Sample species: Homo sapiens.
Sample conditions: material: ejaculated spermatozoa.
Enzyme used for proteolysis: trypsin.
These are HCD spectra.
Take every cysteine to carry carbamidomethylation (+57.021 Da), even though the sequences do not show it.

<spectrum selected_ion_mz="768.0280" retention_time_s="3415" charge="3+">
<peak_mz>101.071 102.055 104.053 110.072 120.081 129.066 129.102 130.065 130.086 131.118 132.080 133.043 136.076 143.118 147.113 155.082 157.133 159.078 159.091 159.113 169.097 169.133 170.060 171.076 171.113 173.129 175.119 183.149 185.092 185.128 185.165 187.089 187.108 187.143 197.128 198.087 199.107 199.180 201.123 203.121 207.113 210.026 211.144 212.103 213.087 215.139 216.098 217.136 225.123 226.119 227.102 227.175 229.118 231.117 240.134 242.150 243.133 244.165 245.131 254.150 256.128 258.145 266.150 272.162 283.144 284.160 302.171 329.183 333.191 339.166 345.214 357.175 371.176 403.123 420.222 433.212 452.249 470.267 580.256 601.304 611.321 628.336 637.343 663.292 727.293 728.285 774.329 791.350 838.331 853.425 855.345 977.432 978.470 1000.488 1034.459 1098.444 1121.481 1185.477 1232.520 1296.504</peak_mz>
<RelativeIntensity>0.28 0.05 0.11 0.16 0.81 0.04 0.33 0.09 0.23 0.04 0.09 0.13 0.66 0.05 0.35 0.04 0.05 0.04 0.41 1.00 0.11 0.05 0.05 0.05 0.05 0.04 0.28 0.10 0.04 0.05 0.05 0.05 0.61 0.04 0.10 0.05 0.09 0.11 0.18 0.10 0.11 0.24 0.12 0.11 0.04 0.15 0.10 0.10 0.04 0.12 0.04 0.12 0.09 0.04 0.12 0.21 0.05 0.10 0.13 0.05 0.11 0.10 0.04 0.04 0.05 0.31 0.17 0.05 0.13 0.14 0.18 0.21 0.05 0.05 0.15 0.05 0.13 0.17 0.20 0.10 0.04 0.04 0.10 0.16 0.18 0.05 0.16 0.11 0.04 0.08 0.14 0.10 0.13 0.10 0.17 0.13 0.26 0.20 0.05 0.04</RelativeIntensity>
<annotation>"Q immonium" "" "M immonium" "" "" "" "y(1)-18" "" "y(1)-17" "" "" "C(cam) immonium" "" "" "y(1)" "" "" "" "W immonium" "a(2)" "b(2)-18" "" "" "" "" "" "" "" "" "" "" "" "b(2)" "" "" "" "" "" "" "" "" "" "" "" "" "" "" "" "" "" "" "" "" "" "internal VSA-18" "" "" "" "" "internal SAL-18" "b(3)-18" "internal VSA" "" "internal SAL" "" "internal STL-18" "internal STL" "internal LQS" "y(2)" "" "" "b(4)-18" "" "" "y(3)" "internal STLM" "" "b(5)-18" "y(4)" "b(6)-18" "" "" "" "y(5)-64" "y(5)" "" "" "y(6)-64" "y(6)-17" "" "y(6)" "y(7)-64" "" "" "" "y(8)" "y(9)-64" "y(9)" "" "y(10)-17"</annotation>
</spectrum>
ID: SVSTLMVSALQSGWQM(+15.99)CSWK
Estimated confidence: very likely
Modifications: oxidation on M16 | Mass error: +1.3 ppm | Explained intensity: 49% | Protein match: Sperm acrosome developmental regulator (SPACDR, Q8IZ16) | Protein positions: 110-129 | Neutral mass: 2301.062 Da